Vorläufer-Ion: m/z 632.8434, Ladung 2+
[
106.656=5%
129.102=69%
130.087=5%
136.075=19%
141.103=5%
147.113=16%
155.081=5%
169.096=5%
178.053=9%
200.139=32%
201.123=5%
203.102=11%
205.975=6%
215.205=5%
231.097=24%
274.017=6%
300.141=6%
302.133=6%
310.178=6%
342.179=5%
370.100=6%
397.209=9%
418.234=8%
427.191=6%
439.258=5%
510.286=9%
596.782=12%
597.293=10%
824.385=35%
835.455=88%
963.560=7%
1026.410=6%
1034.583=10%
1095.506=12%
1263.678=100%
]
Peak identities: y1 (147.113); y2 (310.178); y3 (397.209); y4 (510.286); y7 (835.455); y7++ (418.234); y8 (963.560); y9 (1034.583); b2 (231.097); b3 (302.133); y1-H2O (129.102); y1-NH3 (130.087); a2 (203.102); internal PVEI (439.258); Imm-Y (136.075)
Sequences that fit: {"TEAKPVEISYK": "confident, 99%"}
Precursor error: +0.9 ppm
Intensity explained: 51%
Bond coverage: 7 of 10
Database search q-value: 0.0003
From protein: Peptidase family M28 (SAMN05444388_103440, A0A1M5LFZ9)
Protein positions: 29-39
Taxon: Flavobacterium johnsoniae

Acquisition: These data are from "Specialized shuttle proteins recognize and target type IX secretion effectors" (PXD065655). Sample origin: Flavobacterium johnsoniae. The sample: strain: CJ1827 (streptomycin-resistant derivative of ATCC 17061); material: cell lysate; medium: Casitone Yeast Extract (CYE); extract: anti-GFP co-immunoprecipitation after DSSO cross-linking. The protein sample was treated with trypsin for digestion. Acquired on Q Exactive Plus. The peak lists were processed by MaxQuant, which moves fragments of known charge to their 1+ m/z.